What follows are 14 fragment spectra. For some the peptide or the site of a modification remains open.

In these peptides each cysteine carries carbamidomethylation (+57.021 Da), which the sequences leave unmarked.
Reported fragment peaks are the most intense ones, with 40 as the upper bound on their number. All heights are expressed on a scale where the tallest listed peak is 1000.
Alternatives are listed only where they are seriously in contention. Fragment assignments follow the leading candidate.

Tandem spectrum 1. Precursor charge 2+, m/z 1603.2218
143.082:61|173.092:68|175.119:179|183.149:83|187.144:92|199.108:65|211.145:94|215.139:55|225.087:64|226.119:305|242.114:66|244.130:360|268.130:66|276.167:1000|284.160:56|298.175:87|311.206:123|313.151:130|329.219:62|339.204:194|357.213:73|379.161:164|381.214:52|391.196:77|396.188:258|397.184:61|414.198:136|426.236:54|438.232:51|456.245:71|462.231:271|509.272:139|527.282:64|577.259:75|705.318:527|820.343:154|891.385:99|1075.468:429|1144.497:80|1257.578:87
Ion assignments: -
Candidate sequences: no reliable match

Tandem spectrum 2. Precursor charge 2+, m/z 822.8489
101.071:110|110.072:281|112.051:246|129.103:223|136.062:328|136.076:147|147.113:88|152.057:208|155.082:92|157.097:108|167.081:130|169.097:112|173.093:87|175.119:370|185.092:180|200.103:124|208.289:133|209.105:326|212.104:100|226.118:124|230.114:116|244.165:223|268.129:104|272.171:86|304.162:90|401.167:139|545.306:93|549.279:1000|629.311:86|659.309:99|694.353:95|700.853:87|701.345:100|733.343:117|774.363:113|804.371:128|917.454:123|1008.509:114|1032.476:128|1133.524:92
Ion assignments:
mz,ion
101.071,a2
136.076,Y immonium
175.119,y1
212.104,b3-18
230.114,b3
401.167,internal PSTD
549.279,y4
659.309,y12-98^2
804.371,y7-98
917.454,y8-98
1032.476,y9-98
1133.524,y10-98
Candidate sequences:
* GATPSTDLS(+79.97)ADPYNR	firm, 99%
Monoisotopic mass: 1643.6828 Da | Error: +0.2 ppm

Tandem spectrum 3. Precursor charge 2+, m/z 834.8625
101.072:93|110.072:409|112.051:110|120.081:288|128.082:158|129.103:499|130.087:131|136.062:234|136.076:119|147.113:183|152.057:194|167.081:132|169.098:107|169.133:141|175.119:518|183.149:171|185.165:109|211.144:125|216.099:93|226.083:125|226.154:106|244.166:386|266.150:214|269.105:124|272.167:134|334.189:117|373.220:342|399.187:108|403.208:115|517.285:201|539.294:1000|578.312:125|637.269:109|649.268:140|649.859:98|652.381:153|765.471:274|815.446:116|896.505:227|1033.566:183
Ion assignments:
mz,ion
110.072,H immonium
175.119,y1
183.149,internal IP-28
211.144,internal IP
269.105,internal HM
334.189,internal PVH
373.220,y3
517.285,y9-98^2
539.294,y5-98
578.312,internal PVHML
637.269,y5
652.381,y6-98
765.471,y7-98
896.505,y8-98
1033.566,y9-98
Candidate sequences:
* S(+79.97)SSPVHMLIPS(+79.97)PTR	fair, 70%
* SS(+79.97)SPVHMLIPS(+79.97)PTR	speculative, 15%
* SSS(+79.97)PVHMLIPS(+79.97)PTR	speculative, 15%

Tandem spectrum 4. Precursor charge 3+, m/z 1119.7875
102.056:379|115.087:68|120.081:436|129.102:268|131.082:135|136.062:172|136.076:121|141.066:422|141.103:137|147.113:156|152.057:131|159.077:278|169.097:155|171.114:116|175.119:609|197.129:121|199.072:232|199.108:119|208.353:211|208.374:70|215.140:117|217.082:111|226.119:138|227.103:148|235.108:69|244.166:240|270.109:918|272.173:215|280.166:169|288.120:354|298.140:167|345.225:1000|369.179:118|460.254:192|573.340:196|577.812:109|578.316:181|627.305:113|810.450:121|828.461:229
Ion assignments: -
Candidate sequences: none found

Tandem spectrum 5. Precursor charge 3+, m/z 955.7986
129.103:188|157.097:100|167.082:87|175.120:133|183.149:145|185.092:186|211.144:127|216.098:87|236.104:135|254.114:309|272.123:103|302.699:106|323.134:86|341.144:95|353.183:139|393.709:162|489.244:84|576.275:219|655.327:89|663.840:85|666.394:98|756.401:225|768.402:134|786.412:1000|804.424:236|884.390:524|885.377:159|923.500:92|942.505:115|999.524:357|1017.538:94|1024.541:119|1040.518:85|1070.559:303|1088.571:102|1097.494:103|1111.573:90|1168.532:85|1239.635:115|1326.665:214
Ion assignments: -
Candidate sequences: unidentified

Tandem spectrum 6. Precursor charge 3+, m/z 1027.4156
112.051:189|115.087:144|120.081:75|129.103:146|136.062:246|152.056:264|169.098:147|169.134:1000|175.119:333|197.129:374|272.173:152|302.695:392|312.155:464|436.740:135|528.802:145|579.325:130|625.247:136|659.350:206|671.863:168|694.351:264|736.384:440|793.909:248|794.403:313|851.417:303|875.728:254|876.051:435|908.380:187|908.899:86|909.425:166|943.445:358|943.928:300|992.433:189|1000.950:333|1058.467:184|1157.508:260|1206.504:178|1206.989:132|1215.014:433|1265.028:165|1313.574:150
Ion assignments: -
Candidate sequences: unknown

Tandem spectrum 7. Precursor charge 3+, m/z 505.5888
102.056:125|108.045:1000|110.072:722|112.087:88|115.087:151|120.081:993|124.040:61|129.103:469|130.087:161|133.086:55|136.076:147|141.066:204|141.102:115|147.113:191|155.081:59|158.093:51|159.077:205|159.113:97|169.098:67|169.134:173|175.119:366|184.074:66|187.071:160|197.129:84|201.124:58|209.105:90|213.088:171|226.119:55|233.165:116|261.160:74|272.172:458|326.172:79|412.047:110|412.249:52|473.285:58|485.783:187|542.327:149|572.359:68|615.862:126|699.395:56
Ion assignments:
mz,ion
102.056,E immonium
112.087,R-17 immonium
120.081,F immonium
158.093,y1-17
159.077,a2
175.119,y1
187.071,b2
272.172,y2
412.249,y7-98^2
485.783,y8-98^2
542.327,y9-98^2
615.862,y10-98^2
Candidate sequences:
* GEFLFTRPKS(+79.97)PR	good, 90%
* GEFLFT(+79.97)RPKSPR	speculative, 10%
Monoisotopic mass: 1513.7443 Da | Error: +0.2 ppm

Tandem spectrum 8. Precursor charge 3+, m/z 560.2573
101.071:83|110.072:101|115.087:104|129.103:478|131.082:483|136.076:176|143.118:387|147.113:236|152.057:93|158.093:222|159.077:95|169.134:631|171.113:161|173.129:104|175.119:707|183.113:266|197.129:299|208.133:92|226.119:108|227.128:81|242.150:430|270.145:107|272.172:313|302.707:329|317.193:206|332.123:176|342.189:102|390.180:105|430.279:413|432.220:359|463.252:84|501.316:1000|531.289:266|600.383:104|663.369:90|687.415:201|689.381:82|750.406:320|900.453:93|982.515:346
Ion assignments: -
Candidate sequences: no peptide assigned

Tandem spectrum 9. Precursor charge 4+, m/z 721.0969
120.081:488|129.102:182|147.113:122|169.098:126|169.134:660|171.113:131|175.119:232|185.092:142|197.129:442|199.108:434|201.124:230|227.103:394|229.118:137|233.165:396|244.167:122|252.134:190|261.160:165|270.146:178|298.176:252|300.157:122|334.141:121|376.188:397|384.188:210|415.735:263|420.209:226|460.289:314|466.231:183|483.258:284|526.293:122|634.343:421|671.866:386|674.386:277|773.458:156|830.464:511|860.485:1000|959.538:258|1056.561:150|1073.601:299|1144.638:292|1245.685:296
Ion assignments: -
Candidate sequences: none found

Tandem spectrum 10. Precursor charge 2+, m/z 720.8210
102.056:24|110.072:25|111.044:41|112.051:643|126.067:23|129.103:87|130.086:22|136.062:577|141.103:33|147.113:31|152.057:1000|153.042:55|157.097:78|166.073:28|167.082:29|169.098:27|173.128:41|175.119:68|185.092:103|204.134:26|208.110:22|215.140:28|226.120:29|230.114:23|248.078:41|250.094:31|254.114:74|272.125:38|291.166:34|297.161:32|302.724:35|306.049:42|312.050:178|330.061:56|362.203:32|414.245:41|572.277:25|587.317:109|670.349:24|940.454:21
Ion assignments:
mz,ion
129.103,y1-18
130.086,y1-17
147.113,y1
157.097,a2
167.082,b2-18
185.092,b2
204.134,y2
254.114,b3-18
272.125,b3
291.166,y3
362.203,y4
587.317,y6
670.349,y7-98
Candidate sequences:
* SPSLNSST(+79.97)PQASGK	fair, 65%
* SPSLNSS(+79.97)TPQASGK	speculative, 20%
* SPSLNS(+79.97)STPQASGK	speculative, 15%

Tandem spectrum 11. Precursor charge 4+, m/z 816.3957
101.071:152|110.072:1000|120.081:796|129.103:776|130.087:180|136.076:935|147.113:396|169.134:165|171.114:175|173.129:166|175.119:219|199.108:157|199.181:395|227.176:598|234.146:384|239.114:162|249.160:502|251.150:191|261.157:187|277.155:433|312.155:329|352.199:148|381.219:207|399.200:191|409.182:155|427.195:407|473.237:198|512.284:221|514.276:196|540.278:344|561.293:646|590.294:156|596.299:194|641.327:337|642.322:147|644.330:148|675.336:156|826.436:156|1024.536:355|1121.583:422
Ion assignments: -
Candidate sequences: no reliable match

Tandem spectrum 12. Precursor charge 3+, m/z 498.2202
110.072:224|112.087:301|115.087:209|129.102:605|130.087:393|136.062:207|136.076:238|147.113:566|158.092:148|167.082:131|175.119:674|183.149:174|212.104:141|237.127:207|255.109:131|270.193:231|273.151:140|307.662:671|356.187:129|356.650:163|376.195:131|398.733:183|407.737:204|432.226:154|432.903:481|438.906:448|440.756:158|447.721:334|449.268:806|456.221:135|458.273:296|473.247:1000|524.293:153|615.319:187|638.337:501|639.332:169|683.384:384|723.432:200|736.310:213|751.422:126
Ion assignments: -
Candidate sequences: none found

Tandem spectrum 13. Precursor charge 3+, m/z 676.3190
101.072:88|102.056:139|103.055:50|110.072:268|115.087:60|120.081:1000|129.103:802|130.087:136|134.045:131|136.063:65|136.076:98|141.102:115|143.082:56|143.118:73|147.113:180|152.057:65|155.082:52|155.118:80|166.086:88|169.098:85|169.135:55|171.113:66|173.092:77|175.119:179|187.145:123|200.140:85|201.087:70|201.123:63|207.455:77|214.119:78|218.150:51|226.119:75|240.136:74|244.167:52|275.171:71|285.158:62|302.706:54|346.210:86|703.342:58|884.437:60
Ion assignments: -
Candidate sequences: unidentified

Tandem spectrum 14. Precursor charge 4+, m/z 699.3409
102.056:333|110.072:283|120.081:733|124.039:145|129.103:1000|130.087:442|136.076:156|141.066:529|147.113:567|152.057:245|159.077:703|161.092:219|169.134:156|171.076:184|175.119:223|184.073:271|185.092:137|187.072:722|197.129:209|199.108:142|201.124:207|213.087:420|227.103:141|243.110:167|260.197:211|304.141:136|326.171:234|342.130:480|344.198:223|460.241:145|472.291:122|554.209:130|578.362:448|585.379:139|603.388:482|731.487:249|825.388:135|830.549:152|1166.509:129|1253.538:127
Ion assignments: -
Candidate sequences: unidentified

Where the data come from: Species: Neurospora crassa. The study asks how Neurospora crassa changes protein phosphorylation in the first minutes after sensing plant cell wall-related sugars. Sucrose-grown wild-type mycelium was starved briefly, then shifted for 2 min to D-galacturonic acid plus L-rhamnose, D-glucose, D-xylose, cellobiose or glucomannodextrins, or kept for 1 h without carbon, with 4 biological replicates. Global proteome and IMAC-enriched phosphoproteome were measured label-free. Spectra were acquired on Q Exactive.